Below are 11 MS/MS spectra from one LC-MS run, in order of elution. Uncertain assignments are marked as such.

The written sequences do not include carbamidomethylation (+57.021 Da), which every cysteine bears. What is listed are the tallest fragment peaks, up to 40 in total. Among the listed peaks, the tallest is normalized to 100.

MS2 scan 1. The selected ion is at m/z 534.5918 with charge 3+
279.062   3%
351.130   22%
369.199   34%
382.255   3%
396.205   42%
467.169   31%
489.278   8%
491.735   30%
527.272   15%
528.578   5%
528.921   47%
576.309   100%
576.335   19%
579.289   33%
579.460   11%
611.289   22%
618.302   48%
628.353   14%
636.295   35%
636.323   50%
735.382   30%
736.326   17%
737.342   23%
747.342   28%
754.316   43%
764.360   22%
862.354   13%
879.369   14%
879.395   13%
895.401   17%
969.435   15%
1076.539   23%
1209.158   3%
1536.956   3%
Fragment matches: y4 = 489.28 | y5 +S = 576.31 | y12(2+) = 737.34 | b6 = 764.36 | b7 +M = 895.40 | b5-NH3 = 618.30 | b6-NH3 = 747.34 | p-H2O(3+) = 528.58
Candidate sequences:
1) QQQHLEMMSSLNR (highly likely, 90%)

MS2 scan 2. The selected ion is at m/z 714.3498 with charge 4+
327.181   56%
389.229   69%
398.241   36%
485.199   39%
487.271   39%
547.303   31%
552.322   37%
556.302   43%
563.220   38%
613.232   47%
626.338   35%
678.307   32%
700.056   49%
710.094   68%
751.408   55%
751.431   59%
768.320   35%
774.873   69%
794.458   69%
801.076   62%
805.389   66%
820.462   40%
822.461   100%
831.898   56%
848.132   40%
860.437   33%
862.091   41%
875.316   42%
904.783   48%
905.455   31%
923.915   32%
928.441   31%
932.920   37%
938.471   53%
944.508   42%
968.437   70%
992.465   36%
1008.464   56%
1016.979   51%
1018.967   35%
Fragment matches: y4 = 547.30 | y6 +EE = 805.39 | y14(2+) = 774.87 | y15(2+) +N = 831.90 | y17(2+) +DS = 932.92 | y18(2+) +A = 968.44 | y19(2+) +P = 1016.98 | y19(3+) = 678.31 | y24(3+) = 862.09 | y26(3+) +GA = 904.78 | y27(3+) +A = 928.44 | b7 = 626.34 | b9 +PV = 822.46 | y17-H2O(2+) = 923.92 | y19-NH3(2+) = 1008.46 | b11-NH3(2+) = 487.27 | p-NH3(4+) = 710.09 | internal-PADSN = 485.20
Candidate sequences:
1) AAGAQRAPVPADSNSGVGEKADEELMQR (highly likely, 90%)

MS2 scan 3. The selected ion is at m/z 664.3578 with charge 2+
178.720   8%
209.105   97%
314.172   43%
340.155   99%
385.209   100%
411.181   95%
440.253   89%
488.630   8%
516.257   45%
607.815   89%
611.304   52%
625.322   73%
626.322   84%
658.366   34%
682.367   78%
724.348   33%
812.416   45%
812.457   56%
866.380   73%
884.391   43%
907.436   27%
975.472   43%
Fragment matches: y8 = 812.46 | y12(2+) = 607.82 | b3 +LAE = 314.17 | b4 +A = 385.21 | b7 +MHA = 724.35 | internal-AMHA = 411.18
Candidate sequences:
1) LAEAMHAVTSGKL (highly likely, 90%)

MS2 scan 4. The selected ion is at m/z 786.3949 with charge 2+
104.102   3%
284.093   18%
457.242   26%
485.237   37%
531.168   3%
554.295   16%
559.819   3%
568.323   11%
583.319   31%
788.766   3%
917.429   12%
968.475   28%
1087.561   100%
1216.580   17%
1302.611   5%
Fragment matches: y4 = 554.30 | y9 = 1087.56 | y10 +E = 1216.58 | b5 = 485.24 | b9 = 917.43
Candidate sequences:
1) GNALEPATYTEHLR (highly likely, 90%)

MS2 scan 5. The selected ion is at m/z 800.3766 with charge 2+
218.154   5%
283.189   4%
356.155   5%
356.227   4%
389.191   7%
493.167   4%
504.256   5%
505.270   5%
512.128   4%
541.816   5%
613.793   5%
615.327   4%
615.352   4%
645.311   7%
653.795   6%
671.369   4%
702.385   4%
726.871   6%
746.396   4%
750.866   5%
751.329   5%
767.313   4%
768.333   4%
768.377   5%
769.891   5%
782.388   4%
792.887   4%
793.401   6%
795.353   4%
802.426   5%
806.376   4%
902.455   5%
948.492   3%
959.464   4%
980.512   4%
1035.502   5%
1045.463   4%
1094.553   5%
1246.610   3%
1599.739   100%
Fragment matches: y6 = 751.33 | b3 +MKE = 389.19 | b5 +LL = 615.35 | b6 +S = 702.39 | p-CH4SO(2+) = 768.38 | p = 1599.74
Candidate sequences:
1) MKELLSM[Oxidation]EEMNTK (more likely than not, 75%)
2) MKELLSMEEM[Oxidation]NTK (less likely, 15%)

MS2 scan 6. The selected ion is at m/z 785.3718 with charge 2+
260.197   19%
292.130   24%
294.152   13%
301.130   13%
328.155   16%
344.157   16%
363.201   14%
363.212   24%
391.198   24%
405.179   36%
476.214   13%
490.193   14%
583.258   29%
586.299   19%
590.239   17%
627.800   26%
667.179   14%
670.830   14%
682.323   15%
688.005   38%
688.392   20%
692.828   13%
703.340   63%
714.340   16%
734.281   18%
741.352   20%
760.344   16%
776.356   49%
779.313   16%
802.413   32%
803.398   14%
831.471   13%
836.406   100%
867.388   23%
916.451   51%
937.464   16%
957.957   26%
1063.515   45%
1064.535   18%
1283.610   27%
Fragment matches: y4 = 476.21 | y6 +LN = 703.34 | y7 +V = 802.41 | y8 +N = 916.45 | y9 +F = 1063.52 | y11 +GY = 1283.61 | y12(2+) +T = 692.83 | b4 = 344.16 | b8 = 867.39 | b5-NH3 = 490.19 | p-H2O(2+) = 776.36
Candidate sequences:
1) NATGYFNVLNDEGR (almost certain, 99%)

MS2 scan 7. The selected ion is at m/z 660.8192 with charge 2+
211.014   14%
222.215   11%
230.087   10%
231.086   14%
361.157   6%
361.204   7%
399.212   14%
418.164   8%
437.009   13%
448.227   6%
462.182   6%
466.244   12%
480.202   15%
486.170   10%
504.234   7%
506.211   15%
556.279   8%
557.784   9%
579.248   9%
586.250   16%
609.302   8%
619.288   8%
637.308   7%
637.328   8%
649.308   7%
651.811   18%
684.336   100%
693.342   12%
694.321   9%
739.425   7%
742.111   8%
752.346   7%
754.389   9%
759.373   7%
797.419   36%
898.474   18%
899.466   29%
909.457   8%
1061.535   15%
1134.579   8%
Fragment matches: y4 = 556.28 | y6 +GA = 684.34 | y7 +L = 797.42 | y7(2+) = 399.21 | y8 +T = 898.47 | y9 +Y = 1061.54 | b6 = 637.31 | b7 +G = 694.32 | y5-H2O = 609.30 | y10-H2O(2+) = 557.78 | b5-H2O = 506.21 | b6-H2O = 619.29 | p-H2O(2+) = 651.81
Candidate sequences:
1) GMAYTLGAFFDK (almost certain, 99%)

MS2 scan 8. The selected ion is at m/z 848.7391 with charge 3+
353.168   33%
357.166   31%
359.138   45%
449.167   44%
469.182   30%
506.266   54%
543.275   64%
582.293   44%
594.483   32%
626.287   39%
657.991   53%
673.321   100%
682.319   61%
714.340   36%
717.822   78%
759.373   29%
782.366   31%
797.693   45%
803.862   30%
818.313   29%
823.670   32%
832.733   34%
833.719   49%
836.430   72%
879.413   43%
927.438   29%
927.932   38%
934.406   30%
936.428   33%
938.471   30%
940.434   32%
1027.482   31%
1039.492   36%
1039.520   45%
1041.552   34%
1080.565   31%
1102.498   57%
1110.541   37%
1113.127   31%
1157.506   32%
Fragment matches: y4 = 506.27 | y8 = 938.47 | y9 +T = 1039.52 | y10 +A = 1110.54 | y17(2+) = 936.43 | b6 = 673.32 | y11-H2O(2+) = 582.29 | y16-NH3(2+) = 879.41 | y17-H2O(2+) = 927.44 | y17-NH3(2+) = 927.93 | y19-H2O(2+) = 1027.48 | y21-H2O(2+) = 1157.51
Candidate sequences:
1) VLEMAEPQMGYNAATGEFVDMIK (about even, 60%)

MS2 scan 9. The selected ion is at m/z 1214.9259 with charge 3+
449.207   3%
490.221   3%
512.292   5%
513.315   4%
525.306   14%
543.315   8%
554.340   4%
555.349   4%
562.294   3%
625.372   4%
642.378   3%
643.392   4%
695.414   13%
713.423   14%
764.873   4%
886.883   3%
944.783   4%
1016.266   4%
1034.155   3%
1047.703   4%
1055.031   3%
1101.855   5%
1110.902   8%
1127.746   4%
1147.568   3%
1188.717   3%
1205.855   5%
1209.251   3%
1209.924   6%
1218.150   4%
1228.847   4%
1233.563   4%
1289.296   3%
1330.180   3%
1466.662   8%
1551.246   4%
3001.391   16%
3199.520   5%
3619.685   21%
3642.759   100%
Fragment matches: y27 = 3001.39 | y29 +VV = 3199.52 | b6 = 543.32 | b7 +V = 642.38 | b8 +A = 713.42 | b6-H2O = 525.31 | b8-H2O = 695.41 | p-NH3(3+) = 1209.25 | p = 3642.76
Candidate sequences:
1) ISAATVVAPSDLFSLNDETGELERAEDWEPPAGR (about even, 60%)

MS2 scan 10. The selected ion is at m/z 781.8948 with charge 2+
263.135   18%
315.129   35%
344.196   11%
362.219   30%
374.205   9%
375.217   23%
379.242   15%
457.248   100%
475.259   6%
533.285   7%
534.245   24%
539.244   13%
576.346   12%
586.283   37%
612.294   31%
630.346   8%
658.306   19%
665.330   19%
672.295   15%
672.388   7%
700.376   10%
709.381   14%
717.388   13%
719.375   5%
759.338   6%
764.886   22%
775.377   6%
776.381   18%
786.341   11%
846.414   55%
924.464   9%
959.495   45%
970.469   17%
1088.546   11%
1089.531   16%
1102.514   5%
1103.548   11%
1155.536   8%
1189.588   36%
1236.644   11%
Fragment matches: y6 = 775.38 | y7 +A = 846.41 | y8 +I = 959.50 | y9 +E = 1088.55 | y10 +T = 1189.59 | b3 +[Acetyl]-AFI = 374.21 | b4 +T = 475.26 | b6 +EI = 717.39 | b4-H2O = 457.25 | b5-H2O = 586.28 | internal-ANE = 315.13
Candidate sequences:
1) [Acetyl]-AFITEIANEAQWK (highly likely, 90%)

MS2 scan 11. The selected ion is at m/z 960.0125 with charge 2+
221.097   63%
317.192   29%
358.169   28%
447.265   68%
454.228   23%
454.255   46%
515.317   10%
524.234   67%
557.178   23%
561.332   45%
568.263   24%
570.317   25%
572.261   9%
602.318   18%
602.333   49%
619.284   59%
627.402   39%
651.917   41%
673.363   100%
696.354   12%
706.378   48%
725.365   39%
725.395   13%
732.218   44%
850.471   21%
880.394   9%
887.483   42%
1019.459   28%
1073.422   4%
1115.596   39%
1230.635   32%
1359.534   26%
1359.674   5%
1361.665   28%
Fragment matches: y3 +AAR = 317.19 | y6 +GDI = 602.33 | y7 +A = 673.36 | y9 +TL = 887.48 | y11 +LD = 1115.60 | y12 +D = 1230.64 | y13 +E = 1359.67 | b4 = 447.27
Candidate sequences:
1) YGLLLEDLDTLAGDIAAR (highly likely, 90%)

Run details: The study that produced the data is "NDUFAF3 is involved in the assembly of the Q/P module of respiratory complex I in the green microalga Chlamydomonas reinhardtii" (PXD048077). Organism of origin: Chlamydomonas reinhardtii. The study asks how mitochondrial complex I, including the ferredoxin bridge and carbonic anhydrase domain, is assembled in Chlamydomonas reinhardtii, focusing on the assembly factor NDUFAF3. Mitochondria from a strain with C-terminally 3xFLAG-tagged NDUFAF3 were used for anti-FLAG immunoprecipitations, compared with wild-type mitochondria. Protein G immunoprecipitations with or without TYKY antibodies were also run, and interacting proteins were identified by mass spectrometry. Purified mitochondria lysed in DDM/Triton buffer; FLAG or Protein G (anti-TYKY) immunoprecipitation; eluates reduced, alkylated, trypsin digested; nanoElute 2 on Aurora C18 column, 70 min gradient, TIMS-TOF Pro 2, DDA. Sample details: material: purified mitochondria; extract: immunoprecipitation eluate. Cleaved with trypsin. Spectra from Q Exactive.